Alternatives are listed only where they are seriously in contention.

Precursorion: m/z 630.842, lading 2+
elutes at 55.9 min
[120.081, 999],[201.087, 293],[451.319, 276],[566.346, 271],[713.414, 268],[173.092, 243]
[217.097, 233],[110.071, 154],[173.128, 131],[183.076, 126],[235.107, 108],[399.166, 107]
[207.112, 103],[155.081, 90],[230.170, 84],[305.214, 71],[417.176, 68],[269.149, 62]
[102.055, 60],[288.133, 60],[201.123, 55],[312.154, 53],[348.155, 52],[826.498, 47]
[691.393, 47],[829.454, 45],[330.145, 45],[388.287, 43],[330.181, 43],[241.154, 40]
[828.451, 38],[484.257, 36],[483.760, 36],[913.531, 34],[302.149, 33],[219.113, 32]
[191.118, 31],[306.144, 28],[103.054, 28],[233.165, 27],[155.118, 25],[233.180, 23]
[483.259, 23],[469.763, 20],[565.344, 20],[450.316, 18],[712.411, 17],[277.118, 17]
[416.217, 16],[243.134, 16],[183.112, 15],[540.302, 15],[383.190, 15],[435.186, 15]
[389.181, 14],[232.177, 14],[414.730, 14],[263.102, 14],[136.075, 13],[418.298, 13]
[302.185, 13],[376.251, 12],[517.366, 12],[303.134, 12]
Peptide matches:
1) EAFSLFDK[+304.2071] (prob. 99%)
Molecular formula: C53[13C]7H90N10[15N]2O17 | Calculated monoisotopic mass: 1259.6722 Da | Cleavages seen: 6 of 7 | Precursor neutral mass: 1259.669 Da | Order not shown by the fragments: E1-A2
Ion assignments: 451.319 [y1], 566.346 [y2], 713.414 [y3], 826.498 [y4], 913.531 [y5], 201.087 [b2], 348.155 [b3], 435.186 [b4], 183.076 [b2-H2O], 330.145 [b3-H2O], 417.176 [b4-H2O], 102.055 [a1], 173.092 [a2], 173.128 [internal-SL-CO], 183.112 [internal-SL-H2O], 191.118 [internal-AF-CO], 201.123 [internal-SL], 207.112 [internal-FS-CO], 217.097 [internal-FS-H2O], 219.113 [internal-AF], 235.107 [internal-FS], 263.102 [internal-FD], 288.133 [internal-AFS-H2O], 306.144 [internal-AFS], 120.081 [imm F], 305.214 [whole tag]

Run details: The material is from Homo sapiens. Conditions of this sample: strain: PC3; fraction: 8. Digestion of the proteins employed trypsin. Fragment spectra were generated by HCD and measured on Q Exactive.